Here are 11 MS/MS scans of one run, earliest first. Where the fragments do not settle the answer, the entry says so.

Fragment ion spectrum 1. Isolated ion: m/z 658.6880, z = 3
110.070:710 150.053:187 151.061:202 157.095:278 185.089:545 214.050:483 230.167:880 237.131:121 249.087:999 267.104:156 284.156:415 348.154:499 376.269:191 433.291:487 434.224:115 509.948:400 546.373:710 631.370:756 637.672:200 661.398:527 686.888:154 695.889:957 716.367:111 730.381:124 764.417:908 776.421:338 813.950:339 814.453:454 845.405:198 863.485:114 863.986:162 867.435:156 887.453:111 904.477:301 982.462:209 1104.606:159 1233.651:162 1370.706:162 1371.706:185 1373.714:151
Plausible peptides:
1. TM[Oxidation]VVHEK[TMT6plex]QDDLGK[TMT6plex] (confidence 99%)
Molecular formula: C79[13C]8H146N20[15N]2O27S
Calculated mass: 1973.0658 Da
Intensity explained: 77%
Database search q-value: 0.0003
Organism: Mus musculus
Identified fragments: 110.070 (imm H); 185.089 (b2-CH4SO); 230.167 (whole tag); 237.131 (internal VH); 249.087 (b2); 267.104 (internal HE); 284.156 (b3-CH4SO); 348.154 (b3); 376.269 (y1); 433.291 (y2); 546.373 (y3); 631.370 (y7++); 661.398 (y4); 686.888 (y8-H2O++); 695.889 (y8++); 716.367 (internal K[TMT6plex]QDD); 730.381 (internal EK[TMT6plex]QD); 764.417 (y9++); 776.421 (y5); 813.950 (y10++); 814.453 (y10++ isotope); 863.485 (y11++); 863.986 (y11++ isotope); 887.453 (y6-NH3); 904.477 (y6)

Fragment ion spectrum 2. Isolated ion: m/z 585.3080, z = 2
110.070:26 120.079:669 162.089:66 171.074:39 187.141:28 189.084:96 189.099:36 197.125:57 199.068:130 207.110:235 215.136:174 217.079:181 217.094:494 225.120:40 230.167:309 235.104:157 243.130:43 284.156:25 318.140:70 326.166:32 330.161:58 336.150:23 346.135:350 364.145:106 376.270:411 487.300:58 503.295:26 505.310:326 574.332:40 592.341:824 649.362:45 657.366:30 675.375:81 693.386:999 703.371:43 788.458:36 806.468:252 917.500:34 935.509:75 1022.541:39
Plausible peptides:
1. FSELTSEK[TMT6plex] (confidence 99%)
Molecular formula: C49[13C]4H85N10[15N]O18
Calculated mass: 1168.6179 Da
Intensity explained: 94%
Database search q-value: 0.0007
Organism: Mus musculus
Identified fragments: 120.079 (imm F); 171.074 (internal TS-H2O); 187.141 (internal LT-CO); 189.084 (internal TS); 197.125 (internal LT-H2O); 199.068 (internal SE-H2O); 207.110 (a2); 215.136 (internal LT); 217.079 (internal SE); 217.094 (b2-H2O); 225.120 (internal EL-H2O); 230.167 (whole tag); 235.104 (b2); 243.130 (internal EL); 330.161 (internal SEL); 336.150 (a3); 346.135 (b3-H2O); 364.145 (b3); 376.270 (y1); 487.300 (y2-H2O); 505.310 (y2); 574.332 (y3-H2O); 592.341 (y3); 675.375 (y4-H2O); 693.386 (y4); 788.458 (y5-H2O); 806.468 (y5); 917.500 (y6-H2O); 935.509 (y6); 1022.541 (y7)

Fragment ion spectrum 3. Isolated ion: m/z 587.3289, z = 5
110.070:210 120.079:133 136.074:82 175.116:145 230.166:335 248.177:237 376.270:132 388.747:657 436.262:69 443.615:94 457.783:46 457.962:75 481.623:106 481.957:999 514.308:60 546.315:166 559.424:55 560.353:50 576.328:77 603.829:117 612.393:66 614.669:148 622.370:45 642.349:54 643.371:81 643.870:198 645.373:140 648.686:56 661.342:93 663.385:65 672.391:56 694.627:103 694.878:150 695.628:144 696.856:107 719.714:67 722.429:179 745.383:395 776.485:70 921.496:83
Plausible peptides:
1. [TMT6plex]-GK[TMT6plex]K[TMT6plex]PTEDPAN[Deamidated]DTVDFPK[TMT6plex]R (confidence 90%)
Molecular formula: C119[13C]16H218N28[15N]4O39
Calculated mass: 2931.6477 Da
Intensity explained: 65%
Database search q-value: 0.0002
Identified fragments: 120.079 (imm F); 175.116 (y1); 230.166 (whole tag); 388.747 (y4++); 443.615 (b6+++); 481.957 (b7+++); 514.308 (b8+++); 546.315 (y7++); 576.328 (b10+++); 603.829 (y8++); 612.393 (y3-NH3); 614.669 (b11+++); 661.342 (y9++); 696.856 (y10++); 719.714 (b14+++); 722.429 (b7++); 745.383 (y11++); 776.485 (y4); 921.496 (b11++)

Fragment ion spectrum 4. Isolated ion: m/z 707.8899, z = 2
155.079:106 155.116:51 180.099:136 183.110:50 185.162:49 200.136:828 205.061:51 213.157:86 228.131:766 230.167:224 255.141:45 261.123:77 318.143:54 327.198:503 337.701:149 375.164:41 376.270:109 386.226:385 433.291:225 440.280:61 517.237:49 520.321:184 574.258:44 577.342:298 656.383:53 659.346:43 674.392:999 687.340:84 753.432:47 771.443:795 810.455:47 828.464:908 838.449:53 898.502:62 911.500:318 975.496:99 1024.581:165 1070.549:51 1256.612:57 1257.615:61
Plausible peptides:
1. NIVLM[Oxidation]GPPGSGK[TMT6plex] (confidence 99%)
Molecular formula: C59[13C]4H108N15[15N]O18S
Calculated mass: 1413.7853 Da
Intensity explained: 88%
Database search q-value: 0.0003
Organism: Mus musculus
Identified fragments: 155.079 (internal GP); 185.162 (internal IV-CO); 200.136 (a2); 205.061 (internal M[Oxidation]G); 213.157 (internal IV); 228.131 (b2); 230.167 (whole tag); 261.123 (internal LM[Oxidation]); 318.143 (internal LM[Oxidation]G); 327.198 (b3); 376.270 (y1); 386.226 (y6++); 433.291 (y2); 440.280 (b4); 520.321 (y3); 577.342 (y4); 656.383 (y5-H2O); 674.392 (y5); 753.432 (y6-H2O); 771.443 (y6); 810.455 (y7-H2O); 828.464 (y7); 911.500 (y8-CH4SO); 975.496 (y8); 1024.581 (y9-CH4SO)

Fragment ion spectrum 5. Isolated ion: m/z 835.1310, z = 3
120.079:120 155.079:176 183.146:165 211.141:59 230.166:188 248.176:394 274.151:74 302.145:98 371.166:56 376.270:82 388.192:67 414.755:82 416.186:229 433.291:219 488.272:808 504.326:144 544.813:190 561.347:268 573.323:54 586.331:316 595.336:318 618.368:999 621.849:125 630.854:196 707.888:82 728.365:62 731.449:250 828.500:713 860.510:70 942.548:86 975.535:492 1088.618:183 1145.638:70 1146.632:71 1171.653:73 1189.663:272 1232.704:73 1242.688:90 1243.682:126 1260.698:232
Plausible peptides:
1. [TMT6plex]-VRFEVDIGYSEAVIGLFK[TMT6plex] at M+3 (confidence 40%)
Identified fragments: 120.079 (imm F); 230.166 (whole tag); 376.270 (y1); 488.272 (b6++); 544.813 (b7++); 573.323 (b8++); 860.510 (b5); 975.535 (b6); 1088.618 (b7); 1145.638 (b8); 1146.632 (b8 isotope)

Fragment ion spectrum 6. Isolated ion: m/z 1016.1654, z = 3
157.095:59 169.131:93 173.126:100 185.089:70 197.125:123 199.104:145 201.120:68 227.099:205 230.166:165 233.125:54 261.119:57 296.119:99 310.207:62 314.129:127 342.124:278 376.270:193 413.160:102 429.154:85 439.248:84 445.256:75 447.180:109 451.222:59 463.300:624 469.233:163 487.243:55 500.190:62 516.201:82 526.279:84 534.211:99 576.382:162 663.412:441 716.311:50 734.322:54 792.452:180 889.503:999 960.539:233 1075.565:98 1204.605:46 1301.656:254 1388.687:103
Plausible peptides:
1. SLGTGAPVIESPYGESISPEDAPESISK[TMT6plex] (confidence 90%)
Molecular formula: C130[13C]4H213N30[15N]O49
Calculated mass: 3045.5233 Da
Intensity explained: 95%
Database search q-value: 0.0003
Organism: Mus musculus
Identified fragments: 157.095 (internal SP-CO); 169.131 (internal PV-CO); 173.126 (a2); 185.089 (internal SP); 197.125 (internal PV); 199.104 (internal PE-CO); 201.120 (b2); 227.099 (internal PE); 230.166 (whole tag); 233.125 (internal PY-CO); 261.119 (internal PY); 296.119 (internal ESP-H2O); 310.207 (internal PVI); 314.129 (internal ESP); 342.124 (internal PED); 376.270 (y1); 413.160 (internal PEDA); 429.154 (internal SPED); 439.248 (internal PVIE); 445.256 (y6++); 447.180 (internal PYGE); 463.300 (y2); 469.233 (b6-H2O); 487.243 (b6); 526.279 (internal PVIES); 534.211 (internal PYGES); 576.382 (y3); 663.412 (y4); 792.452 (y5); 889.503 (y6); 960.539 (y7); 1075.565 (y8); 1204.605 (y9); 1301.656 (y10); 1388.687 (y11)

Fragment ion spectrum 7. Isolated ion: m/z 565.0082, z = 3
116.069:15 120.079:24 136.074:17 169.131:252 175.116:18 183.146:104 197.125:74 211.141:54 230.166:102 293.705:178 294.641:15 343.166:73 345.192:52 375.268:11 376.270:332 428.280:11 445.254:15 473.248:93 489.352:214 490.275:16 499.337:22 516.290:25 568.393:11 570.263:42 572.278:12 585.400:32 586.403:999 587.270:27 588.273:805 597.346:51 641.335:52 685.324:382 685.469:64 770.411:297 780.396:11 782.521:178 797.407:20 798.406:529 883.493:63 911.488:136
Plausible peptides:
1. [TMT6plex]-N[Deamidated]QDPIIPVPLK[TMT6plex] (confidence 99%)
Molecular formula: C73[13C]8H135N15[15N]2O21
Calculated mass: 1692.0228 Da
Intensity explained: 92%
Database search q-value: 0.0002
Organism: Mus musculus
Identified fragments: 169.131 (internal PV-CO); 183.146 (internal PI-CO); 197.125 (internal PV); 211.141 (internal PI); 230.166 (whole tag); 293.705 (y3++); 345.192 (b1); 376.270 (y1); 445.254 (a2); 473.248 (b2); 489.352 (y2); 568.393 (y3-H2O); 570.263 (b3-H2O); 586.403 (y3); 588.273 (b3); 685.324 (b4); 685.469 (y4); 770.411 (a5); 780.396 (b5-H2O); 782.521 (y5); 798.406 (b5); 883.493 (a6); 911.488 (b6)

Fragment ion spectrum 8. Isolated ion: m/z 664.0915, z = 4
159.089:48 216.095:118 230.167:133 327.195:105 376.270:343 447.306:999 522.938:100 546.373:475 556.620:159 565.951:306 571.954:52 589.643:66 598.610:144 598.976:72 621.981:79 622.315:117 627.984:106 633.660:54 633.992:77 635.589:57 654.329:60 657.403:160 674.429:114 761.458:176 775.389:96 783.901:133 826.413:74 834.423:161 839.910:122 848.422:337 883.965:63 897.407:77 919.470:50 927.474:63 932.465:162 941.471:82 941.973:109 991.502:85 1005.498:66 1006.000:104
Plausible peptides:
1. [TMT6plex]-RTPS[Phospho]EAERWLEEVSQVAK[TMT6plex] (confidence 50%)
2. [TMT6plex]-RT[Phospho]PSEAERWLEEVSQVAK[TMT6plex] (confidence 35%)
Organism: Mus musculus
Identified fragments (first sequence): 159.089 (imm W); 216.095 (internal SQ); 230.167 (whole tag); 327.195 (b4-H3PO4++); 376.270 (y1); 447.306 (y2); 546.373 (y3); 598.610 (b12+++); 657.403 (y4-NH3); 674.429 (y4); 761.458 (y5); 783.901 (b11-H3PO4++); 848.422 (b12-H3PO4++); 897.407 (b12++); 941.471 (b14-H3PO4++); 941.973 (b14-H3PO4++ isotope); 1005.498 (b15-H3PO4++); 1006.000 (b15-H3PO4++ isotope)

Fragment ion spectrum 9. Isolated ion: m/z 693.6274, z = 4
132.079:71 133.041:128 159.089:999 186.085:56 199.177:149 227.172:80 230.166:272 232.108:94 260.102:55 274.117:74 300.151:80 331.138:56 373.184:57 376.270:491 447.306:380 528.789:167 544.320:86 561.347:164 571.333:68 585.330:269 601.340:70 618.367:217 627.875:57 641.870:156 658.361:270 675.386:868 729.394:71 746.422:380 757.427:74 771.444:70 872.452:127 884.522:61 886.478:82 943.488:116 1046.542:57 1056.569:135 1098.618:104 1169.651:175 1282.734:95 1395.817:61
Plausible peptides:
1. LLGDQK[TMT6plex]VDAILC[Carbamidomethyl]VAGGWAGGNAK[TMT6plex] (confidence 99%)
Molecular formula: C117[13C]8H205N31[15N]2O35S
Calculated mass: 2770.5206 Da
Intensity explained: 86%
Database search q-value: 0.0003
Organism: Mus musculus
Identified fragments: 133.041 (imm C(cam)); 159.089 (imm W); 186.085 (internal NA); 199.177 (a2); 227.172 (b2); 230.166 (whole tag); 232.108 (internal C[Carbamidomethyl]V-CO); 260.102 (internal C[Carbamidomethyl]V); 274.117 (internal LC[Carbamidomethyl]); 300.151 (internal DAI); 331.138 (internal C[Carbamidomethyl]VA); 373.184 (internal LC[Carbamidomethyl]V); 376.270 (y1); 447.306 (y2); 544.320 (y3-NH3); 561.347 (y3); 585.330 (b9++); 601.340 (y4-NH3); 618.367 (y4); 641.870 (b10++); 658.361 (y5-NH3); 675.386 (y5); 729.394 (y6-NH3); 746.422 (y6); 884.522 (b6); 1046.542 (y9); 1098.618 (b8); 1169.651 (b9); 1282.734 (b10); 1395.817 (b11)

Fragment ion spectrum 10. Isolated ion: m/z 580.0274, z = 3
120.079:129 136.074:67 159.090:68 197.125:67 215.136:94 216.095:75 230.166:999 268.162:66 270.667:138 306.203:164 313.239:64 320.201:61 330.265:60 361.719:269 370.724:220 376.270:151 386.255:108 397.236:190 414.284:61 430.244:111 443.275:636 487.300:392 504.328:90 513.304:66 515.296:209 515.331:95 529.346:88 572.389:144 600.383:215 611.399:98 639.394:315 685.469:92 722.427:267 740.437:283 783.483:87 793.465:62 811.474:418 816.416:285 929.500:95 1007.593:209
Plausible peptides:
1. [TMT6plex]-VNPVTALTLLE[Dehydrated]K[TMT6plex] (confidence 90%)
Molecular formula: C75[13C]8H142N16[15N]2O21
Calculated mass: 1737.0806 Da
Intensity explained: 59%
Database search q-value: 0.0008
Organism: Mus musculus
Identified fragments: 197.125 (internal PV); 215.136 (internal LT); 230.166 (whole tag); 376.270 (y1); 443.275 (b2); 487.300 (y2); 600.383 (y3); 611.399 (a4); 639.394 (b4); 722.427 (b5-H2O); 740.437 (b5); 783.483 (a6); 793.465 (b6-H2O); 811.474 (b6); 1007.593 (b8-H2O)

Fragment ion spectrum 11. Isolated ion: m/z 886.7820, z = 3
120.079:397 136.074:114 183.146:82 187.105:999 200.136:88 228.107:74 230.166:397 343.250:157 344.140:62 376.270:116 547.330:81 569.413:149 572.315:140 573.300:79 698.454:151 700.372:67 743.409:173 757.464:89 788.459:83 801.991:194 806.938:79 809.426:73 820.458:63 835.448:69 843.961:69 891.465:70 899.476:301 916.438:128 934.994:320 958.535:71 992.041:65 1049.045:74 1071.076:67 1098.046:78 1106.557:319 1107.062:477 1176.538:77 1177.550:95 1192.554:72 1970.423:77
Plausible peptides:
1. [TMT6plex]-LLIEMEQRLEQGQAIDDLM[Oxidation]PA (confidence 99%)
Molecular formula: C111[13C]4H193N28[15N]O38S2
Calculated mass: 2657.3607 Da
Intensity explained: 58%
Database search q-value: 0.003
Organism: Mus musculus
Cleavage: one end was not made by the enzyme
Identified fragments: 187.105 (y2); 230.166 (whole tag); 343.250 (b1); 344.140 (internal IDD); 569.413 (b3); 698.454 (b4); 806.938 (b11++); 835.448 (b12++); 899.476 (b13++); 934.994 (b14++); 958.535 (b6); 1049.045 (b16++); 1098.046 (b17-NH3++); 1106.557 (b17++); 1107.062 (b17++ isotope)

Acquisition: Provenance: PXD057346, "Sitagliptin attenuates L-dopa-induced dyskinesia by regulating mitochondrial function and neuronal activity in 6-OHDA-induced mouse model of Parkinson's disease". Sample source (organism): Mus musculus. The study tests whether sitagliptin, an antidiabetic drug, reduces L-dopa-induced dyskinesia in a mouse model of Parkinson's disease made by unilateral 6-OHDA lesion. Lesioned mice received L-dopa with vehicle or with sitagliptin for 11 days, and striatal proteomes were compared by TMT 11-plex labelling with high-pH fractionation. The protease used was trypsin. Instrument = Orbitrap Exploris 240; fragmentation = HCD.